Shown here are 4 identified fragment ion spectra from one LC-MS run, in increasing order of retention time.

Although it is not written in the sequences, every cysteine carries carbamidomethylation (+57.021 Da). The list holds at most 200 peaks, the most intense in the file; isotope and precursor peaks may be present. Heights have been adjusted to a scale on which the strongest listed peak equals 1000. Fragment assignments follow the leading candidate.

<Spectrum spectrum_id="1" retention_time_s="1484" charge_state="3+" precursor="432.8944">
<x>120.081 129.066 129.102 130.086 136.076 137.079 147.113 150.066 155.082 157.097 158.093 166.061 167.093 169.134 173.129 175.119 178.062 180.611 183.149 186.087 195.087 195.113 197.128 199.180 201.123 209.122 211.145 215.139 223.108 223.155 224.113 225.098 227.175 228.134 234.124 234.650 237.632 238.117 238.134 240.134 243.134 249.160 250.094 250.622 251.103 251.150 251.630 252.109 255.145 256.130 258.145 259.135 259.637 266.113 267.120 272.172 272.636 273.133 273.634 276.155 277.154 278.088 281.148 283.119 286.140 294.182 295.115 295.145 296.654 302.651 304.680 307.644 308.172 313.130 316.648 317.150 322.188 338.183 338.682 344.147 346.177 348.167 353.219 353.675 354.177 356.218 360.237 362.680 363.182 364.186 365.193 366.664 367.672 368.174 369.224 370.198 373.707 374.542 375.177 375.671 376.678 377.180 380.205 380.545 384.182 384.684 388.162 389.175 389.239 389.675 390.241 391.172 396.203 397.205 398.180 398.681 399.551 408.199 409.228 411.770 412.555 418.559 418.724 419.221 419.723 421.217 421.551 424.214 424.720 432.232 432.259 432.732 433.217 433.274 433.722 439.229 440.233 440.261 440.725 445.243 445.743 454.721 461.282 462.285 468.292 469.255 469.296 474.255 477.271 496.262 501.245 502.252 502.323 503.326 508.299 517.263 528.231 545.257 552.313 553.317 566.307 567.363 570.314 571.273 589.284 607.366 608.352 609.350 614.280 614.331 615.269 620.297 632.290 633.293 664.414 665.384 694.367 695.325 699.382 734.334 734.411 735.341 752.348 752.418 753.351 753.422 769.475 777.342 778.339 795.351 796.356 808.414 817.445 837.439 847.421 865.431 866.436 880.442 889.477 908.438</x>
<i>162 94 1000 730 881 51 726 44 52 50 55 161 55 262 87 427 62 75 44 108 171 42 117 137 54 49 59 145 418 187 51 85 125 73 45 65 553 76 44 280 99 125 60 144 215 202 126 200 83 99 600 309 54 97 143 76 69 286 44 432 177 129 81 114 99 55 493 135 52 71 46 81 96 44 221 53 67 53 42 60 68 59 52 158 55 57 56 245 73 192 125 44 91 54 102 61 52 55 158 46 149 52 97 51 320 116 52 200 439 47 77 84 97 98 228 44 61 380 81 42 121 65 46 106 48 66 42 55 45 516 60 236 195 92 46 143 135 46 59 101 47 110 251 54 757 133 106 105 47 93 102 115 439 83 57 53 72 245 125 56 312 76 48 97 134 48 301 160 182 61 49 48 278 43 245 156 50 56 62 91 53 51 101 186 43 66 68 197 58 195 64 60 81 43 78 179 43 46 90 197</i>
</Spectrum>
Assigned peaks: 147.11 -> y1 +K; 276.16 -> y2 +E; 389.24 -> y3 +L; 502.32 -> y4 +L; 665.38 -> y5 +Y; 752.42 -> y6 +S; 889.48 -> y7 +H; 445.24 -> y7++; 570.31 -> y9++ +HI; 380.55 -> y9+++; 399.55 -> y10+++ +G; 295.12 -> b3 +(carb)-GGH; 408.20 -> b4 +I; 545.26 -> b5 +H; 273.13 -> b5++; 632.29 -> b6 +S; 316.65 -> b6++; 795.35 -> b7 +Y; 398.18 -> b7++; 908.44 -> b8 +L; 454.72 -> b8++; 129.10 -> y1-H2O; 130.09 -> y1-NH3; 258.15 -> y2-H2O; 734.41 -> y6-H2O; 614.28 -> b6-H2O; 307.64 -> b6-H2O++; 777.34 -> b7-H2O; 389.18 -> b7-H2O++; 267.12 -> a3; 380.21 -> a4; 517.26 -> a5; 880.44 -> a8; 308.17 -> internal GHI; 338.18 -> internal IHS; 346.18 -> internal SYL-H2O; 356.22 -> internal LLE; 364.19 -> internal SYL; 388.16 -> internal HSY; 390.24 -> internal YLL; 477.27 -> internal SYLL; 501.25 -> internal IHSY; 136.08 -> imm(Y); 137.08 -> imm(Y) 13C; 273.63 -> b5++ 13C; 317.15 -> b6++ 13C; 389.68 -> b7-H2O++ 13C; 398.68 -> b7++ 13C; 445.74 -> y7++ 13C; 503.33 -> y4 13C; 633.29 -> b6 13C; 753.42 -> y6 13C; 778.34 -> b7-H2O 13C; 796.36 -> b7 13C
Peptide candidates: {"(carb)-GGHIHSYLLEK": 0.99}
Calculated mass: 1295.6622 Da; Precursor mass error: -0.7 ppm; Source protein: Unconventional myosin-Ig (MYO1G, B0I1T2); Order taken from the database: none

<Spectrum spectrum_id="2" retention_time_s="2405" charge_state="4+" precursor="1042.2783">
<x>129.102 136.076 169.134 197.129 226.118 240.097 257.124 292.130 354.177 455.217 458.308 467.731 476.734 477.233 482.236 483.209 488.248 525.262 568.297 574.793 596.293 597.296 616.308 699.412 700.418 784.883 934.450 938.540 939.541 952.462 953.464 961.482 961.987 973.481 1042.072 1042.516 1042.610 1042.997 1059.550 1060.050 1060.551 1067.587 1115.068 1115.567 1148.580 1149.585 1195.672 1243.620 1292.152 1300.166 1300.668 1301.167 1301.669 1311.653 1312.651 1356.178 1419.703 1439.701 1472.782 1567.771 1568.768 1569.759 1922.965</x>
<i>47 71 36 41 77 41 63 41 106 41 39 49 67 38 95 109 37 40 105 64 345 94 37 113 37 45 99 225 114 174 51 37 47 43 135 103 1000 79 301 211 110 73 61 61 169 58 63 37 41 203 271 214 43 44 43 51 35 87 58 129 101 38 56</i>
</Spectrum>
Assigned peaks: 699.41 -> y6; 938.54 -> y9 +PAA; 1067.59 -> y10 +E; 1195.67 -> y11 +K; 1472.78 -> y14 +GGY; 961.48 -> y18++; 1059.55 -> y20++ +PV; 1300.17 -> y24++; 483.21 -> b4; 596.29 -> b5 +I; 952.46 -> b9; 476.73 -> b9++; 525.26 -> b10++ +P; 1148.58 -> b11 +V; 574.79 -> b11++; 1311.65 -> b12 +Y; 1439.70 -> b13 +Q; 1567.77 -> b14 +Q; 1115.07 -> y21-NH3++; 1419.70 -> y26-NH3++; 934.45 -> b9-H2O; 467.73 -> b9-H2O++; 455.22 -> a4; 568.30 -> a5; 169.13 -> internal PV-CO; 197.13 -> internal PV; 226.12 -> internal QP; 257.12 -> internal QQ; 292.13 -> internal YQ; 354.18 -> internal QQP; 482.24 -> internal QQPQ; 488.25 -> internal PVYQ; 616.31 -> internal PVYQQ; 136.08 -> imm(Y); 477.23 -> b9++ 13C; 597.30 -> b5 13C; 700.42 -> y6 13C; 939.54 -> y9 13C; 953.46 -> b9 13C; 961.99 -> y18++ 13C; 1060.05 -> y20++ 13C; 1060.55 -> y20++ 13C2; 1115.57 -> y21-NH3++ 13C; 1149.59 -> b11 13C; 1300.67 -> y24++ 13C; 1301.17 -> y24++ 13C2; 1301.67 -> y24++ 13C3; 1312.65 -> b12 13C; 1568.77 -> b14 13C; 1569.76 -> b14 13C2
Peptide candidates: {"(pyro)-QPHHIPTSAPVYQQPQQQPVAQSYGGYKEPAAPVSIQR": 0.90}
Calculated mass: 4165.0770 Da; Precursor mass error: +1.7 ppm; Source protein: LIM and SH3 domain protein 1 (LASP1, Q14847); Order taken from the database: Q1-H4, P6-A9, P15-Q18, P19-V20, A21-Y24, G25-Y27, P30-A32, P33-R38

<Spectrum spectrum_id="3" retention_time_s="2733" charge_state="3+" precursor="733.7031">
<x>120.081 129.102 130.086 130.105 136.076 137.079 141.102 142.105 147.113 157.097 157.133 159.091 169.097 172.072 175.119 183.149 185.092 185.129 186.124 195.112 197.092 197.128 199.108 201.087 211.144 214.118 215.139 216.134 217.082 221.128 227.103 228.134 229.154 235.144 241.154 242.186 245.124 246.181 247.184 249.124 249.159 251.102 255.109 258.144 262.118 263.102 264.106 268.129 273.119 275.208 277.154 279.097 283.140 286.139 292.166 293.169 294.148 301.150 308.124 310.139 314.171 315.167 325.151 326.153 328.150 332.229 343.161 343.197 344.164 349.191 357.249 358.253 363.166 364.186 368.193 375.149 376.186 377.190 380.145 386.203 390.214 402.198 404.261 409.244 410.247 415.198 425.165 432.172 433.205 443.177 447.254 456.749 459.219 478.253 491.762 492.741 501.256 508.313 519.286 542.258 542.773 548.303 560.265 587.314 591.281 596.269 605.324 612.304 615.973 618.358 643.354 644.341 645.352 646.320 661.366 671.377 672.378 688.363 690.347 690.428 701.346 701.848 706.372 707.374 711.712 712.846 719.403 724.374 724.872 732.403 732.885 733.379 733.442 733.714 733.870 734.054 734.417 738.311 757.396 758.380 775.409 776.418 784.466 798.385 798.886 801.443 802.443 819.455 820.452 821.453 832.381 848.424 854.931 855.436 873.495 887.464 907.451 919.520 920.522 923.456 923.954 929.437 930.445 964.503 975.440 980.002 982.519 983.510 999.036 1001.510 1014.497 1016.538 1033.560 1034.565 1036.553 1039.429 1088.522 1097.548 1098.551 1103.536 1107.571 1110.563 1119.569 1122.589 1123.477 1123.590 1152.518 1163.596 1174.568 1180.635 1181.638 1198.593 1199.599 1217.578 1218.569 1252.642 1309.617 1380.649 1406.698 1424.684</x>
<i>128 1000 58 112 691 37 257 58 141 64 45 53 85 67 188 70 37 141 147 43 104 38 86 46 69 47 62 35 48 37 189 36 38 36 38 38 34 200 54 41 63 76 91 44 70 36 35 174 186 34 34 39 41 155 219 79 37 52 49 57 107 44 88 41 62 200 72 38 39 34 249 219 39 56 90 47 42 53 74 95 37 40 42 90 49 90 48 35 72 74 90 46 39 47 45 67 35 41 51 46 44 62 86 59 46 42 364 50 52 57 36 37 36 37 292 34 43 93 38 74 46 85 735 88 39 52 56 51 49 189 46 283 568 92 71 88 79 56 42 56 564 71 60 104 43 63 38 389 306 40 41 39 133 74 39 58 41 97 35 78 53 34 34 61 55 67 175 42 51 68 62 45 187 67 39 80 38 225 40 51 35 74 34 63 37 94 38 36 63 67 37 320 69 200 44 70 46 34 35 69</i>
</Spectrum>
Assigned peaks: 147.11 -> y1 +K; 275.21 -> y2 +K; 332.23 -> y3 +G; 447.25 -> y4 +D; 548.30 -> y5 +T; 605.32 -> y6 +G; 706.37 -> y7 +T; 819.46 -> y8 +L; 982.52 -> y9 +Y; 491.76 -> y9++; 1097.55 -> y10 +D; 1198.59 -> y11 +T; 1424.68 -> y13 +PE; 712.85 -> y13++; 907.45 -> y16++ +KFN; 172.07 -> b2 +(carb)-AG; 273.12 -> b3 +T; 386.20 -> b4 +L; 661.37 -> b6 +KF; 775.41 -> b7 +N; 1001.51 -> b9 +PE; 501.26 -> b9++; 1217.58 -> b11 +TD; 1380.65 -> b12 +Y; 129.10 -> y1-H2O; 130.09 -> y1-NH3; 587.31 -> y6-H2O; 688.36 -> y7-H2O; 801.44 -> y8-H2O; 964.50 -> y9-H2O; 1309.62 -> y12-H2O; 255.11 -> b3-H2O; 368.19 -> b4-H2O; 643.35 -> b6-H2O; 644.34 -> b6-NH3; 757.40 -> b7-H2O; 758.38 -> b7-NH3; 492.74 -> b9-NH3++; 542.77 -> b10-H2O++; 245.12 -> a3; 186.12 -> internal GK; 197.13 -> internal TL-H2O; 199.11 -> internal PE-CO; 215.14 -> internal TL; 217.08 -> internal TD; 227.10 -> internal PE; 242.19 -> internal LK; 249.16 -> internal YL-CO; 251.10 -> internal DY-CO; 262.12 -> internal FN; 277.15 -> internal YL; 279.10 -> internal DY; 301.15 -> internal DGK; 310.14 -> internal PET-H2O; 328.15 -> internal PET; 375.15 -> internal TGTD; 380.15 -> internal TDY; 390.21 -> internal KFN; 402.20 -> internal TDGK; 443.18 -> internal PETD; 120.08 -> imm(F); 136.08 -> imm(Y); 130.11 -> y1-H2O 13C; 137.08 -> imm(Y) 13C; 707.37 -> y7 13C; 776.42 -> b7 13C; 802.44 -> y8-H2O 13C; 820.45 -> y8 13C; 821.45 -> y8 13C2; 1098.55 -> y10 13C; 1199.60 -> y11 13C
Peptide candidates: {"(carb)-AGTLKFNPETDYLTGTDGKK": 0.99}
Calculated mass: 2198.0855 Da; Precursor mass error: +0.9 ppm; Source protein: Aconitate hydratase, mitochondrial (ACO2, Q99798); Order taken from the database: A1-G2, K5-F6, P8-E9

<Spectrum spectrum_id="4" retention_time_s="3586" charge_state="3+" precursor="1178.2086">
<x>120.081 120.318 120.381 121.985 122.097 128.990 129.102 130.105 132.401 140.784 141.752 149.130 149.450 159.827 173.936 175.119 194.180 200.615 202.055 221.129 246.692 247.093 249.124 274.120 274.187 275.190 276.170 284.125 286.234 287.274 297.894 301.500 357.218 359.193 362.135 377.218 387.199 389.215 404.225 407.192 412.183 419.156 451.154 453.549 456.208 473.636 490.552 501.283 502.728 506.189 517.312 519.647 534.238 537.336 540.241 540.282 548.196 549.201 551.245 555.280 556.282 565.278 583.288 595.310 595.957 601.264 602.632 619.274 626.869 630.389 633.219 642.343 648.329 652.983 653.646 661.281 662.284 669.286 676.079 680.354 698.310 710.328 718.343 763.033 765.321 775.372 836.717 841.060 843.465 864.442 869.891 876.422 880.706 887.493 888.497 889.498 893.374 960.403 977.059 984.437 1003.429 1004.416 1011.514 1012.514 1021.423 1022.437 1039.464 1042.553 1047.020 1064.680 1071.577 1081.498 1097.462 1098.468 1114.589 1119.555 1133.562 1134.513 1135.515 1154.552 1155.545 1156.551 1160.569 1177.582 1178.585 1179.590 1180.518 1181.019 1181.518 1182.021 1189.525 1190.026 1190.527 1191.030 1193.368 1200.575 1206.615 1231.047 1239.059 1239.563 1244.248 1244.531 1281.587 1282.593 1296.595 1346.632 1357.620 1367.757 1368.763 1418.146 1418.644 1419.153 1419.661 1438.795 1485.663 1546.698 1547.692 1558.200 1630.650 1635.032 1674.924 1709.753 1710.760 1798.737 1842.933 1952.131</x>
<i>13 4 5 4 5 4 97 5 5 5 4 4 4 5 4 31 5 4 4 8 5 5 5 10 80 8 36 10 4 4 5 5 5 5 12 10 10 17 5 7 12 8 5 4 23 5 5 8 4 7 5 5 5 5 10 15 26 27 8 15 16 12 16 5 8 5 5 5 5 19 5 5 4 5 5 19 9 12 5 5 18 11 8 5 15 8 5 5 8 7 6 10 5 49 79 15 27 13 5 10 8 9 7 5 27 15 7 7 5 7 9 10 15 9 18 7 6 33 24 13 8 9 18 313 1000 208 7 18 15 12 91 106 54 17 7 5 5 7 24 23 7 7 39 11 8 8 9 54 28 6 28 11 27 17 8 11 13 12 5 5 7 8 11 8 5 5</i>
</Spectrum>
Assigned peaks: 175.12 -> y1 +R; 274.19 -> y2 +V; 389.22 -> y3 +D; 765.32 -> y6 +CTD; 893.37 -> y7 +Q; 1021.42 -> y8 +Q; 1134.51 -> y9 +I; 1281.59 -> y10 +F; 1418.64 -> y11 +H; 1546.70 -> y12 +Q; 1709.75 -> y13 +Y; 1189.53 -> y20++; 1239.06 -> y21++ +V; 1418.15 -> y25++; 583.29 -> b4; 698.31 -> b5 +D; 1003.43 -> y8-H2O; 1004.42 -> y8-NH3; 1180.52 -> y20-H2O++; 1181.02 -> y20-NH3++; 274.12 -> b2-H2O; 565.28 -> b4-H2O; 1039.46 -> b9-NH3; 775.37 -> b14-NH3++; 284.13 -> internal PGE; 359.19 -> internal GSTI; 407.19 -> internal KYD; 412.18 -> internal PGEQ; 540.24 -> internal PGEQGA; 120.08 -> imm(F); 275.19 -> y2 13C; 1135.52 -> y9 13C; 1181.52 -> y20-NH3++ 13C; 1182.02 -> y20-NH3++ 13C2; 1190.03 -> y20++ 13C; 1190.53 -> y20++ 13C2; 1191.03 -> y20++ 13C3; 1239.56 -> y21++ 13C; 1282.59 -> y10 13C; 1547.69 -> y12 13C; 1710.76 -> y13 13C
Peptide candidates: {"(carb)-TFKYDGSTIVPGEQGAEYQHFIQQCTDDVR": 0.99}
Calculated mass: 3531.6001 Da; Precursor mass error: +1.1 ppm; Source protein: Coactosin-like protein (COTL1, Q14019); Order taken from the database: T1-Y4, G6-I9, P11-E17, C25-D27

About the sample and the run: Sample: Homo sapiens. Sample details: clinical group: histologically normal; time: adult; material: natural killer cells; extract: basic reversed-phase peptide fractionation; method: basic reversed-phase fractionation, LTQ Orbitrap Elite; fraction: 10. The fragmentation method was HCD.